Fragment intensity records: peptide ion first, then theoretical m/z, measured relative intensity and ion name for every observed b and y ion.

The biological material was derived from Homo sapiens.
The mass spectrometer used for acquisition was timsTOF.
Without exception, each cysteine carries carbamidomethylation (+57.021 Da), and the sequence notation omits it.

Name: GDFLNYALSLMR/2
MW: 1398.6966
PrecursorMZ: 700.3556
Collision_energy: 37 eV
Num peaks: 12
320.124 28 b3+
419.243 36 y3+
433.208 12 b4+
506.276 38 y4+
547.251 39 b5+
619.360 100 y5+
690.397 51 y6+
710.314 24 b6+
781.352 22 b7+
853.460 29 y7+
967.503 40 y8+
1080.587 10 y9+

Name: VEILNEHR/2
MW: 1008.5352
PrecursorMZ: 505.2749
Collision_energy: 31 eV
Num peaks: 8
229.118 18 b2+
312.178 30 y2+
342.202 17 b3+
441.220 2 y3+
555.263 91 y4+
668.347 100 y5+
781.432 64 y6+
910.474 6 y7+

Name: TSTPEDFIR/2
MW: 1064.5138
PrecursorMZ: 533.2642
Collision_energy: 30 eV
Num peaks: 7
435.271 25 y3+
550.298 24 y4+
679.341 26 y5+
776.394 100 y6+
877.441 35 y7+
891.409 16 b8+
964.473 14 y8+

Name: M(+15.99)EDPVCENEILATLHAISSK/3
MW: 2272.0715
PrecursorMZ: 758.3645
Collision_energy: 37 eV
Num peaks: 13
392.112 57 b3+
434.261 46 y4+
505.298 100 y5+
588.233 82 b5+
642.357 47 y6+
748.264 9 b6+
763.415 57 y14++
856.489 78 y8+
877.307 45 b7+
927.526 34 y9+
941.491 68 y17++
999.004 47 y18++
1233.476 10 b10+